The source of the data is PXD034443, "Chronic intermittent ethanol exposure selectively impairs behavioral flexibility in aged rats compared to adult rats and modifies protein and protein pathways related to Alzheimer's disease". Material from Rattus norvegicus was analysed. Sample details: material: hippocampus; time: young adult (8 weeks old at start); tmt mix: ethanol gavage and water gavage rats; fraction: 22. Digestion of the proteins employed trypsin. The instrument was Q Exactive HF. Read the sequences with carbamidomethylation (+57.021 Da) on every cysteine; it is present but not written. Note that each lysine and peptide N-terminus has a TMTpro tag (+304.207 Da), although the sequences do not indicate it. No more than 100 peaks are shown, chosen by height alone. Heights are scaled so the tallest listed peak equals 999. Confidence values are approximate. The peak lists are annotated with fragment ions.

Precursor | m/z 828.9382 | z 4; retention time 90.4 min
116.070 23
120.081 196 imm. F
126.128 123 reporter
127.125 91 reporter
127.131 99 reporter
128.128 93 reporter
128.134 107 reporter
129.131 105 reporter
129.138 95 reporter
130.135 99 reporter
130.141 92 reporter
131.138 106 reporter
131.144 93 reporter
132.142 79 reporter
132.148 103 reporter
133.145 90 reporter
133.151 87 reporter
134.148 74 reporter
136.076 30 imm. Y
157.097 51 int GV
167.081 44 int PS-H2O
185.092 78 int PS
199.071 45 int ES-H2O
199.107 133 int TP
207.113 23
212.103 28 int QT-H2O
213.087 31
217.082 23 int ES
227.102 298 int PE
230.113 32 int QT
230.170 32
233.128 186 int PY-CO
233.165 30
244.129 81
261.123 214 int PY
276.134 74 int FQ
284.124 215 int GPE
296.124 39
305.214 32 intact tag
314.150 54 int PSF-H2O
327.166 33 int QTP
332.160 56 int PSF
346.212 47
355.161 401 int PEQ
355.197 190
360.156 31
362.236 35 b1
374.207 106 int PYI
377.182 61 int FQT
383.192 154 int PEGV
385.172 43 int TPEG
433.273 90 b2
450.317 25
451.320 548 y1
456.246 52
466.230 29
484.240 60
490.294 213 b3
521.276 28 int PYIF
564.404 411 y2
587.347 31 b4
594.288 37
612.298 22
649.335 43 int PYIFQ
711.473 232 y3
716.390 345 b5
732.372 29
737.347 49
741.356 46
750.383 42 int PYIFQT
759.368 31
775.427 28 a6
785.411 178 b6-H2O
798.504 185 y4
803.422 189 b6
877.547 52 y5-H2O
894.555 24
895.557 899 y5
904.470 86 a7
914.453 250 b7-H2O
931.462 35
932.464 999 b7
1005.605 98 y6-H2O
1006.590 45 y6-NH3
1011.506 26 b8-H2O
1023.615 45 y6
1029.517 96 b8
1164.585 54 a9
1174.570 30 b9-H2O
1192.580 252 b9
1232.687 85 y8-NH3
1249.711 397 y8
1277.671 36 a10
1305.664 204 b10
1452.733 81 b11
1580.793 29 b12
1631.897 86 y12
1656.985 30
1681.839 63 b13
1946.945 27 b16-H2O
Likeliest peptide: GAGPESEPYIFQTPEGVPEQPSFLK
Posterior probability: 0.99
Modifications: only the fixed ones
Chemical formula: C140[13C]14H232N30[15N]4O46
Monoisotopic mass: 3311.7211 Da
Matched intensity: 91%
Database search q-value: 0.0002
Species: Rattus norvegicus
Precursor neutral mass: 3311.724 Da
Order taken from the database: P14-V17, P18-E19